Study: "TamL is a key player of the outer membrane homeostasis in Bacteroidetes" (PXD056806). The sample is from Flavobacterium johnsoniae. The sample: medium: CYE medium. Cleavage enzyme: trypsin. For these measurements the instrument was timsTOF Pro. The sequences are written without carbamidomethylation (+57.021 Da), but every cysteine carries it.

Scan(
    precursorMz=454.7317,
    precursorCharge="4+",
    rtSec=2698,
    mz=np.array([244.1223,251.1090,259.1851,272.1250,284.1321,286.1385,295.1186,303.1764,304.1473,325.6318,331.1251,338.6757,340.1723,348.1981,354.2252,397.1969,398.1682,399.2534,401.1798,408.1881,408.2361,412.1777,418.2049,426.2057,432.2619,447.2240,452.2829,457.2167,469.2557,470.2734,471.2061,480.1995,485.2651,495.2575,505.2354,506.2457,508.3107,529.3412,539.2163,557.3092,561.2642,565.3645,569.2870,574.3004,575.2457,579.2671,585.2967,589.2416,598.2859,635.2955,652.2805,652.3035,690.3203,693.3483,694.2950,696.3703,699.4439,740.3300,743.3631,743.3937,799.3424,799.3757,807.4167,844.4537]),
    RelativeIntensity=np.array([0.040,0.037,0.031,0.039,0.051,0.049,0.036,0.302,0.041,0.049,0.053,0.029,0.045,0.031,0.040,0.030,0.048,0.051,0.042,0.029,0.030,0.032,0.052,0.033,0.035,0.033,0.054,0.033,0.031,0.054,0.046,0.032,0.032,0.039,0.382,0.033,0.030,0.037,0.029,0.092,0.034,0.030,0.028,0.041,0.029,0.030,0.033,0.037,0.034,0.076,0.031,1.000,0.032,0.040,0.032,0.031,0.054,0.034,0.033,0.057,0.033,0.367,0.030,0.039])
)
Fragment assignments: y4 = 470.27; y5 = 557.31; b5 = 561.26; y13-H2O^2+ = 696.37; y6 = 743.39
Ranked matches:
* YKDPGQAVDVWSSHVK (90%)
Share of listed intensity explained: 6%; Backbone bonds with an ion: 4 of 15; Source protein: Peptidoglycan glycosyltransferase (SAMN05444388_101487, A0A1M5GND1); Location: 377-392; Residues the ladder does not order: Y1-G5, Q6-V10, S13-K16